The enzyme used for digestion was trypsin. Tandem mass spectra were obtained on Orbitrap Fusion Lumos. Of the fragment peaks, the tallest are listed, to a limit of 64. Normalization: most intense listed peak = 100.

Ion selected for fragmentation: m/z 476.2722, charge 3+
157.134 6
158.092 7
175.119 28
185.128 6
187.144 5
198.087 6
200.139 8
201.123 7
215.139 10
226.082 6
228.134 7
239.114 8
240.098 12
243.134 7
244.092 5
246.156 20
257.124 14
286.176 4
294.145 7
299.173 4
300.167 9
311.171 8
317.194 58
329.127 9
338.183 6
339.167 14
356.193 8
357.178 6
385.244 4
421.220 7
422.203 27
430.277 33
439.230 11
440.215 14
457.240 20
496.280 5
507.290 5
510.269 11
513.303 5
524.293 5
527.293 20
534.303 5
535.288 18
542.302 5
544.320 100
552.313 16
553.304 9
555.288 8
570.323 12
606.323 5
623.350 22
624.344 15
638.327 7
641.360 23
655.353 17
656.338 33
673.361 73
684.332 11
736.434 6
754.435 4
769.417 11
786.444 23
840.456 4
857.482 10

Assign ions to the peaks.
y1 175.119, y2 246.156, y3 317.194, y4 430.277, y5 544.320, y6 673.361, y7 786.444, y8 857.482, b2 257.124, b3 356.193, b4 457.240, b5 570.323, b6 641.360, y1-NH3 158.092, y3-NH3 300.167, y5-NH3 527.293, y6-H2O 655.353, y6-NH3 656.338, y7-NH3 769.417, y8-NH3 840.456, b2-H2O 239.114, b2-NH3 240.098, b3-H2O 338.183, b3-NH3 339.167, b4-H2O 439.230, b4-NH3 440.215, b5-H2O 552.313, b6-H2O 623.350, b7-H2O 736.434, int LA-CO 157.134, int LA 185.128, int TL-CO 187.144, int QV-CO 200.139, int VT 201.123, int TL 215.139, int EN-H2O 226.082, int QV 228.134, int LE 243.134, int EN 244.092, int TLA 286.176, int NLA 299.173, int LEN 357.178, int VTLA 385.244

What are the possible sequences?
1. QQVTLALENLAAR | 99%

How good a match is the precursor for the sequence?
The calculated m/z is 476.2719, so the error is +0.6 ppm.

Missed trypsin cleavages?
Zero missed sites.

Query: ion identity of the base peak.
m/z 544.320 = y5; the last 5 residues (NLAAR), charge 1+.

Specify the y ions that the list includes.
y1, y2, y3, y4, y5, y6, y7 and y8.